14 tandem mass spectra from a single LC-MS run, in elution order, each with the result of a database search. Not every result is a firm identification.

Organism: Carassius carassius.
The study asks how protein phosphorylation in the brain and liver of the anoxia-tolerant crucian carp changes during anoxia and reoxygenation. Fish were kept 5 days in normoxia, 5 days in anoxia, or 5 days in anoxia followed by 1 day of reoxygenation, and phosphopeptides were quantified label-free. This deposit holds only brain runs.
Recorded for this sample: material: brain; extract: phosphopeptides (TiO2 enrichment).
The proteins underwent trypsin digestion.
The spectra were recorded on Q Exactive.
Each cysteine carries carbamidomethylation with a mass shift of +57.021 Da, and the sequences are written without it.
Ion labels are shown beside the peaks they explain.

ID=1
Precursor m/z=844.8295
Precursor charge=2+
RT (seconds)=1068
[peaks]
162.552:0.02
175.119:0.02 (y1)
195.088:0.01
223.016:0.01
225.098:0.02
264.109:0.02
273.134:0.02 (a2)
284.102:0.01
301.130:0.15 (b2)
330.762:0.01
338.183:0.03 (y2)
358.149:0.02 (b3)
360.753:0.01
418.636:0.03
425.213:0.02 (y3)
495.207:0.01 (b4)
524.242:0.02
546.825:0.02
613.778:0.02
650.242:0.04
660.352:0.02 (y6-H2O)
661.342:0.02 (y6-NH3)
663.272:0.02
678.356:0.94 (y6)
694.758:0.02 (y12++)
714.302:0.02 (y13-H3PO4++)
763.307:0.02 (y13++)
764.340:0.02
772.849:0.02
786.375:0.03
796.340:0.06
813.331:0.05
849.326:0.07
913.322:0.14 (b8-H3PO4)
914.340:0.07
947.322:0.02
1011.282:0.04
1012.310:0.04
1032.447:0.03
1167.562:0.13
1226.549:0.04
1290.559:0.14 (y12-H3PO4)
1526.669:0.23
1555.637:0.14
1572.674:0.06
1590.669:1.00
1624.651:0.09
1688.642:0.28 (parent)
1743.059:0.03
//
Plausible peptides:
1. YHGHSM[Oxidation]S[Phospho]DPGVSYR, 50%
2. YHGHS[Phospho]M[Oxidation]SDPGVSYR, 50%
Localization is not certain.

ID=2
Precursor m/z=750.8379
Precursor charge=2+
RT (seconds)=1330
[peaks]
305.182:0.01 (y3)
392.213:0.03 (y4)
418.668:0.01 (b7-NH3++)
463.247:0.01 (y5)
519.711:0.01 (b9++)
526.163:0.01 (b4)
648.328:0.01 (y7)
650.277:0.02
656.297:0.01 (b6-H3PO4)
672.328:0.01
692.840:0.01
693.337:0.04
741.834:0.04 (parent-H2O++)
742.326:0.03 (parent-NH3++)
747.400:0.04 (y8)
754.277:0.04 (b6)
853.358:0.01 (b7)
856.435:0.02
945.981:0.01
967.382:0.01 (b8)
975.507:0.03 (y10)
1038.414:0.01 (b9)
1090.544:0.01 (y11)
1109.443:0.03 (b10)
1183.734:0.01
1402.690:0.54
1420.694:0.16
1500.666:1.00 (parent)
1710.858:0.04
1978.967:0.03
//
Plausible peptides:
1. S[Phospho]RSDIDVNAASSAK, 70%
2. SRS[Phospho]DIDVNAASSAK, 25%
Localization is not certain.

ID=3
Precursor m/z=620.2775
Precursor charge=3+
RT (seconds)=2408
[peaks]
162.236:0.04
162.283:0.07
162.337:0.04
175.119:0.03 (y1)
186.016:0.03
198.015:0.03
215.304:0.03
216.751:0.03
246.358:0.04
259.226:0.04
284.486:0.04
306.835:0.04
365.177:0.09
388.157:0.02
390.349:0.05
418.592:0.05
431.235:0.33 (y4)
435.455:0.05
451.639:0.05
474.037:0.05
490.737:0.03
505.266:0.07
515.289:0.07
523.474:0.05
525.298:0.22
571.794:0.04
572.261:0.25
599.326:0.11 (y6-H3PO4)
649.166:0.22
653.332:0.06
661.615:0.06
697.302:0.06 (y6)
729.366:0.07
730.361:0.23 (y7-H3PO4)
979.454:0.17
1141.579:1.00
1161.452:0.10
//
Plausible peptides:
1. MKGDTPVNSTMS[Phospho]VGQAR, 90%
Formula: C71H124N23O29PS2
Theoretical neutral mass: 1857.8114 Da

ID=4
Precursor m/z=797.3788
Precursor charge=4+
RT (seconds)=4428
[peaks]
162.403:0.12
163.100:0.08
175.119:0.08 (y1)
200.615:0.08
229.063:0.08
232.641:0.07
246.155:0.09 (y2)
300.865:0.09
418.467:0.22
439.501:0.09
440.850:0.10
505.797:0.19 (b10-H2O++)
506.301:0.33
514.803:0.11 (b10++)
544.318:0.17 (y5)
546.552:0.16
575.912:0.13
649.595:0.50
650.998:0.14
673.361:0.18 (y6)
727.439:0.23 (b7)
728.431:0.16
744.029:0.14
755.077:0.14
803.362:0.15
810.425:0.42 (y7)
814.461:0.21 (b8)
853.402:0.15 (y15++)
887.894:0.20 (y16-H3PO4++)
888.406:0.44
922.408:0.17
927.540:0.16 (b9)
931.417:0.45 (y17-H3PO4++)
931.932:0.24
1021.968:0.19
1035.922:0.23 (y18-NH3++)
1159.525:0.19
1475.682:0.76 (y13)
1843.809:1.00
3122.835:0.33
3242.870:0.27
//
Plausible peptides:
1. STSKPLISITAQSS[Phospho]TESTQDAYHEGQLAR, 65%
2. STSKPLISITAQS[Phospho]STESTQDAYHEGQLAR, 15%
Localization is not certain.

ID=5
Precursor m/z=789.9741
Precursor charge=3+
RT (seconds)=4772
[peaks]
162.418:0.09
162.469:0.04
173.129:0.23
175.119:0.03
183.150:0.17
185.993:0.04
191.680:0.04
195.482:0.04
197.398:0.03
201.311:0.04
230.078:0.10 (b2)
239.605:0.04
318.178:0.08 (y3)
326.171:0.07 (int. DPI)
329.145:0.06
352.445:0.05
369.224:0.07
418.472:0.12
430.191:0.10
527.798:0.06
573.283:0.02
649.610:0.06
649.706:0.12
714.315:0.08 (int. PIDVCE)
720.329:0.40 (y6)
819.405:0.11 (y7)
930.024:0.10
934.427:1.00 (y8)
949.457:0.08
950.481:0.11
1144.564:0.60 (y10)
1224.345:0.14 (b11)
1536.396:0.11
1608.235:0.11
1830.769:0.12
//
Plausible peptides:
1. DNDTGCCGDNDPIDVCEIGNK, 90%
Formula: C90H142N28O41S3
Theoretical neutral mass: 2366.9049 Da

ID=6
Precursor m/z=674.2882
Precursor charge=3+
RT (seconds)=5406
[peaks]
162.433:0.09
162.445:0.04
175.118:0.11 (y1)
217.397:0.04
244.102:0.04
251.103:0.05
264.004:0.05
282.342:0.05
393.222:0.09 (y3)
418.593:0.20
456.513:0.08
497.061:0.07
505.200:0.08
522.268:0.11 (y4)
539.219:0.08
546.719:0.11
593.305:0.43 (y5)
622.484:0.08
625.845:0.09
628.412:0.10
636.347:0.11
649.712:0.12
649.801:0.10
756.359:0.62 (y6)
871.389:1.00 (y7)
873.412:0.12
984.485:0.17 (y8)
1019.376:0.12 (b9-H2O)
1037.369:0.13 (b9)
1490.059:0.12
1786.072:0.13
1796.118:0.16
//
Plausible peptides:
1. DDDKNNDGYIDYAEFAR, 90%
Formula: C86H121N23O34
Theoretical neutral mass: 2019.8446 Da

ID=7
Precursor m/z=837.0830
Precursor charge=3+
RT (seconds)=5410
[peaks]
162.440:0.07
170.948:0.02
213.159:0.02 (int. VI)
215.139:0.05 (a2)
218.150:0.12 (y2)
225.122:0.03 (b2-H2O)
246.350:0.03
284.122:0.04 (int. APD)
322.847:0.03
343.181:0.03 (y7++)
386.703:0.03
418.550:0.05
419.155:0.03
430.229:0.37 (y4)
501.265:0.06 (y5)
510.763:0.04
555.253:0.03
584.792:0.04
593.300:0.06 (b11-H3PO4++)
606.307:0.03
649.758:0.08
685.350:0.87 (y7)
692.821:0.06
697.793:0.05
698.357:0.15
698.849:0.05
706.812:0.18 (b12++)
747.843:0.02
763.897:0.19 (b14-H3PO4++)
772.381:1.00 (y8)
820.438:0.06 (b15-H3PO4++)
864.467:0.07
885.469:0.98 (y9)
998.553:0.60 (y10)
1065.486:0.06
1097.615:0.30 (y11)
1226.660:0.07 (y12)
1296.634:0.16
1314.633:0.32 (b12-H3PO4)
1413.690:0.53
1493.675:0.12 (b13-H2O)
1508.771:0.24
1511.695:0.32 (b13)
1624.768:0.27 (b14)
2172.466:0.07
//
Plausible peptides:
1. ELDKRAS[Phospho]GQAFEVILSPSAPDAK, 90%
Formula: C106H174N29O39P
Theoretical neutral mass: 2508.2261 Da

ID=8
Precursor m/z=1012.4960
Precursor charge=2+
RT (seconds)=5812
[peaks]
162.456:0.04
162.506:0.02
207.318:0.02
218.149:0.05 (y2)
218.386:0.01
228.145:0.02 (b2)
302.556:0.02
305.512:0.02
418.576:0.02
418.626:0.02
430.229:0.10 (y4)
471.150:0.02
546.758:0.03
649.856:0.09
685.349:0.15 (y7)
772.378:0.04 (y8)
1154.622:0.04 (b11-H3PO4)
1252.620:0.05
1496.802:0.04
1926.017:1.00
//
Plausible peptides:
1. RAS[Phospho]GQAFEVILSPSAPDAK, 90%
Formula: C85H139N24O31P
Theoretical neutral mass: 2022.9776 Da

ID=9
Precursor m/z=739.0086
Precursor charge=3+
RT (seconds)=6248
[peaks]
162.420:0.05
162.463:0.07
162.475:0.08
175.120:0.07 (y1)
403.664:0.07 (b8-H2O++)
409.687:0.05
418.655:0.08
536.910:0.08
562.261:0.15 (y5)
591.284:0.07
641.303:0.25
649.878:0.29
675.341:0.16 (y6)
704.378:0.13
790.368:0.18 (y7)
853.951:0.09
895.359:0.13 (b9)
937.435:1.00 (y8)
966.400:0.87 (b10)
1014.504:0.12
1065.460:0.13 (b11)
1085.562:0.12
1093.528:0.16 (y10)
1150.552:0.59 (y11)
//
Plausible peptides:
1. RGT[Phospho]GGVDTAAVGGVFDISNADR, 60%
2. RGTGGVDT[Phospho]AAVGGVFDISNADR, 30%
Localization is not certain.

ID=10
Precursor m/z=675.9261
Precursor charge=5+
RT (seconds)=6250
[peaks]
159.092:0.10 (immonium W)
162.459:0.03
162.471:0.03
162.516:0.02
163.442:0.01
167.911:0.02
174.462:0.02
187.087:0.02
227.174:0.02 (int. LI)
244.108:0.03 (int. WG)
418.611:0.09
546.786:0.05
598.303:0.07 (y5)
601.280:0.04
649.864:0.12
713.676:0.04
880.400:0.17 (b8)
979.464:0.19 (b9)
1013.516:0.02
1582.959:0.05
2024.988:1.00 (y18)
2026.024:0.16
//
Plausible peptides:
1. VDCHTGPIVWGEPGTNGQHAFYQLIHQGTR, 60%

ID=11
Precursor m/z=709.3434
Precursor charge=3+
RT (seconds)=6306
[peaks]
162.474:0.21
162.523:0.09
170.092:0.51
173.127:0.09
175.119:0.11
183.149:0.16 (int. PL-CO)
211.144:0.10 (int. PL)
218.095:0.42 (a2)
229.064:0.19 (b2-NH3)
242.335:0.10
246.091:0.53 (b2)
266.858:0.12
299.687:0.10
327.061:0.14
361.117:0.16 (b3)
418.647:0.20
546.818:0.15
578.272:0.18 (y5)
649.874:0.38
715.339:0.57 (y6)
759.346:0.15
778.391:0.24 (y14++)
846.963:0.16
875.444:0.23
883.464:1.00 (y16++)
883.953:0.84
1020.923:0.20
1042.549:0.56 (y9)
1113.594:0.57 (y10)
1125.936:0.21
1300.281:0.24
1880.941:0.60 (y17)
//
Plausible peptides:
1. NMDPLNDNVATLLHQSTDK, 90%
Formula: C88H144N26O33S
Theoretical neutral mass: 2125.0110 Da

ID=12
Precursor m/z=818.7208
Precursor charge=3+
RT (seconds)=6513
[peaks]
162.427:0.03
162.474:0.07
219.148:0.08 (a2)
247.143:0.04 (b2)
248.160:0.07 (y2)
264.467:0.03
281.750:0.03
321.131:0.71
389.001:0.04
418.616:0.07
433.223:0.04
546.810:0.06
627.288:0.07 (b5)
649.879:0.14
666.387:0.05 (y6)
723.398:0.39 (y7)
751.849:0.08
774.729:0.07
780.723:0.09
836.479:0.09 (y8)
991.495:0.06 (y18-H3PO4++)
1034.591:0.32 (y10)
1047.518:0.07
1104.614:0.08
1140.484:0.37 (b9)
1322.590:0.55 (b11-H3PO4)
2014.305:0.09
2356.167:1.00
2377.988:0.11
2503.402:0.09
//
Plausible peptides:
1. FVQDHFDHNIS[Phospho]PTIGASFLTK, 90%
Formula: C109H161N28O35P
Theoretical neutral mass: 2453.1417 Da

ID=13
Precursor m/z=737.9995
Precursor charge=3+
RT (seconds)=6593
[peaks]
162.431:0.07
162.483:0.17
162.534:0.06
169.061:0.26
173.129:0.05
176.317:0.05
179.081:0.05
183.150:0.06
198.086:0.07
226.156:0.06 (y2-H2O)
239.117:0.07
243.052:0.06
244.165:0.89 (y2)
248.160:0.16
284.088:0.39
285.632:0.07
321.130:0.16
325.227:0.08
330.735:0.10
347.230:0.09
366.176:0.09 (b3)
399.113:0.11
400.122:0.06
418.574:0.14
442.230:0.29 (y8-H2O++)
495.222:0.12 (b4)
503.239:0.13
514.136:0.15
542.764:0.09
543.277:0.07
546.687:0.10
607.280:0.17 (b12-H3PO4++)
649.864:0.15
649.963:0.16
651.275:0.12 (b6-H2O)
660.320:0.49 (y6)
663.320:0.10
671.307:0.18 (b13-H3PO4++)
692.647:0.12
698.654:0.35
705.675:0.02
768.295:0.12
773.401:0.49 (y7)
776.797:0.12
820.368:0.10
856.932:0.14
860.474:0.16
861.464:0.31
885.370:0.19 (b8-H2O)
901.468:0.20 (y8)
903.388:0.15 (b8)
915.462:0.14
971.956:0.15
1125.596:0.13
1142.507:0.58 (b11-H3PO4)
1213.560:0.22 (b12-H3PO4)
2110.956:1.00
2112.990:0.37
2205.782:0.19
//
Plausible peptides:
1. DLHESSFSLS[Phospho]GAQIDDSVPK, 80%

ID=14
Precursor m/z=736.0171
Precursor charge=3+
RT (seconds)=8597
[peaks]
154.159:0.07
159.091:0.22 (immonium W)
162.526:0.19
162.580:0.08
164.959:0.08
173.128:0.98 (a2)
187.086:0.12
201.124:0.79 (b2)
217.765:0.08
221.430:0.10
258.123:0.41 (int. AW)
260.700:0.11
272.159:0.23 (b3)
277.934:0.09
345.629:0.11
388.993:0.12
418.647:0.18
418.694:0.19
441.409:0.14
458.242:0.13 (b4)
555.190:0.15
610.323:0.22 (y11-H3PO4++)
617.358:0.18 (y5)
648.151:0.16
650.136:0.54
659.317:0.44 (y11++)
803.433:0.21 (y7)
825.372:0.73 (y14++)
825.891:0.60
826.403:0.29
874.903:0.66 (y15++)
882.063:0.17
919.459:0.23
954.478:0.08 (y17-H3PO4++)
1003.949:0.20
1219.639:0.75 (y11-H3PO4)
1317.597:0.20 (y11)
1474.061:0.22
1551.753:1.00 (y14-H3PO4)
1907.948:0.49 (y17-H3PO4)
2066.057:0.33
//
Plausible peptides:
1. TVAWVSNMPHLS[Phospho]ADIESLR, 90%
Formula: C93H149N26O32PS
Theoretical neutral mass: 2205.0290 Da